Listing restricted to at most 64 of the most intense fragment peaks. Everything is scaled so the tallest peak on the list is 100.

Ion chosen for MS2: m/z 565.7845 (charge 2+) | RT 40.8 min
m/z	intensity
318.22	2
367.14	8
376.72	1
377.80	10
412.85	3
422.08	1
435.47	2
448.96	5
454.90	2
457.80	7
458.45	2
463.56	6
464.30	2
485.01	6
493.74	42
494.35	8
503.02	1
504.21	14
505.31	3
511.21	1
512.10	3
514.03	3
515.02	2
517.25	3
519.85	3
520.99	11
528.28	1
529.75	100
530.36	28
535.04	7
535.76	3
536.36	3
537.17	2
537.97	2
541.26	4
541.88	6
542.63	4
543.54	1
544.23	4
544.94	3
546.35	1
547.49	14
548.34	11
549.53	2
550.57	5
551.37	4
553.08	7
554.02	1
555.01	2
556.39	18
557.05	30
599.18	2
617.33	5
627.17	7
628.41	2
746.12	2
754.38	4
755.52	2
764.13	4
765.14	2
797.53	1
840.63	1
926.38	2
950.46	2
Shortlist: {"GFGDHIHWR[+6.0201]": "confident, 99%"}
Mods: a heavy SILAC label on R9
Chemical formula: C46[13C]6H69N17O12
Explained intensity: 20%
Cleavages seen: 5 of 8
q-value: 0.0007
Observed mass: 1129.554 Da
Assignments: {"y2+": 367.14, "y5++": 377.80, "y3+": 504.21, "y3+ M+1": 505.31, "b5+": 514.03, "parent-H2O++": 557.05, "y4+": 617.33, "b6+": 627.17, "y5+": 754.38, "y5+ M+1": 755.52, "b8+": 950.46}

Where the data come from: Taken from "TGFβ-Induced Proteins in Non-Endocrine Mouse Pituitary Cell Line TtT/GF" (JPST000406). Biological source: Mus musculus. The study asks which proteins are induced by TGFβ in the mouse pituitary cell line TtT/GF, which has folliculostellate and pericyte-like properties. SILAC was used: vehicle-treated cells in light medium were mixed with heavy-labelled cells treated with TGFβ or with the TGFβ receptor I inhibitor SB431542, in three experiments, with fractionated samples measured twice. TtT/GF cells SILAC-labelled (light Arg/Lys vs 13C6 Arg/Lys); vehicle (light) mixed with TGFβ or SB431542 (heavy) samples; proteins fractionated into about 24 fractions; LC-MS/MS on LTQ Orbitrap. Experimental condition: strain: TtT/GF; material: cultured cells; silac mix: vehicle (light) and SB431542 TGFβ receptor I inhibitor (heavy); fraction: fraction 17. Digest: trypsin. The measurements were made on LTQ Orbitrap. The fragment scans are low resolution (about ±0.5 m/z).